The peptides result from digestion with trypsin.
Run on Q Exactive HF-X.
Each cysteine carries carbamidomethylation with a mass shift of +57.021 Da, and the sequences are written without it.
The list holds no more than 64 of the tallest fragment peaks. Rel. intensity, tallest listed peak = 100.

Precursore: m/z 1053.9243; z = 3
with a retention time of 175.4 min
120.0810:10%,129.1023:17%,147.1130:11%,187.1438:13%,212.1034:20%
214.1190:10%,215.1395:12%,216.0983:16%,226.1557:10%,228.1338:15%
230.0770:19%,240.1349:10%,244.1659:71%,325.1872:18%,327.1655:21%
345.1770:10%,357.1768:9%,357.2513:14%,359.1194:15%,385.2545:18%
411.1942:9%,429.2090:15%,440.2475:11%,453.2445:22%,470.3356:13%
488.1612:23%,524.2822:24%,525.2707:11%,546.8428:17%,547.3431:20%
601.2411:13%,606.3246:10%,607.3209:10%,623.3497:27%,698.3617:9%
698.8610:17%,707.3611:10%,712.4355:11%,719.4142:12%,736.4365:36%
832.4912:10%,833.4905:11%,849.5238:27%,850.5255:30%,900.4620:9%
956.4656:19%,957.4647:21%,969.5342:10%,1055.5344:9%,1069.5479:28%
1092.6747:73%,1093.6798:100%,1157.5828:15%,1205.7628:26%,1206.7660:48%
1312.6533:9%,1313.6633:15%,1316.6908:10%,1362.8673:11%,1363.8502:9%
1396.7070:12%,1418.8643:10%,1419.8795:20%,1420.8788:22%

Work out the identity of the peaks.
147.1130: y1; 244.1659: y2; 357.2513: y3; 470.3356: y4; 1092.6747: y10; 546.8428: y10²⁺; 1205.7628: y11; 1418.8643: y14; 230.0770: b2; 359.1194: b3; 488.1612: b4; 601.2411: b5; 956.4656: b8; 1069.5479: b9; 1312.6533: b12; 707.3611: b13²⁺; 129.1023: y1-H2O; 226.1557: y2-H2O; 1396.7070: b13-NH3; 698.3617: b13-H2O²⁺; 698.8610: b13-NH3²⁺; 214.1190: int GGV; 325.1872: int LPN; 345.1770: int SGVT; 357.1768: int ELN; 453.2445: int PNIQ; 524.2822: int PNIQA; 623.3497: int PNIQAV; 547.3431: y10²⁺ isotope; 957.4647: b8 isotope

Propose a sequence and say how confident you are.
NDEELNKLLSGVTISQGGVLPNIQAVLLPK
Match probability: 0.99
Other contenders: none in contention

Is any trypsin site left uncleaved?
The sequence shows 1: after K7.

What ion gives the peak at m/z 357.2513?
The peak at m/z 357.2513 belongs to y3, i.e. the last 3 residues (LPK), charge 1+.